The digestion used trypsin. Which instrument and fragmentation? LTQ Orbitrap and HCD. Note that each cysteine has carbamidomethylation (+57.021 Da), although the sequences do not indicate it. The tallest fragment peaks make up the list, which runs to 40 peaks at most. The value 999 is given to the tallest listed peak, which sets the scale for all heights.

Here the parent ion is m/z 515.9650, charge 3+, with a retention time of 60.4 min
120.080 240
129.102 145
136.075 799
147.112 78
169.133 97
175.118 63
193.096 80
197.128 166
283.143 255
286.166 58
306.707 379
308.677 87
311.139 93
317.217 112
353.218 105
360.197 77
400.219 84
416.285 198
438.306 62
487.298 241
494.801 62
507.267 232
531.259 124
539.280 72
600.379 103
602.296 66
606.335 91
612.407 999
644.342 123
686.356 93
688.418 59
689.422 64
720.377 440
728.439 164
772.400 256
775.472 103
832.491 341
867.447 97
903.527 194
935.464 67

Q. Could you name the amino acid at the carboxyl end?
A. Residue: lysine (K).

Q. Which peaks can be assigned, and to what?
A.
y1	147.112
y3	317.217
y4	416.285
y6	612.407
y6++	306.707
y7	775.472
y8	832.491
y9	903.527
y1-H2O	129.102
b10-H2O++	507.267
b12-H2O++	606.335
PV-CO internal	169.133
PV internal	197.128
PVVG internal	353.218
Imm-Y	136.075

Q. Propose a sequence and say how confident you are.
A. MKNGVLAGYPVVGIK, probability 99%

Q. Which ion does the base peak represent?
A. m/z 612.407 is y6: the last 6 residues (PVVGIK), charge 1+.

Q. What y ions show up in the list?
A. y1, y3, y4, y6, y7, y8 and y9.

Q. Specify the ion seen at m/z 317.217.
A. The annotation at m/z 317.217 is y3, which stands for the last 3 residues (GIK), charge 1+.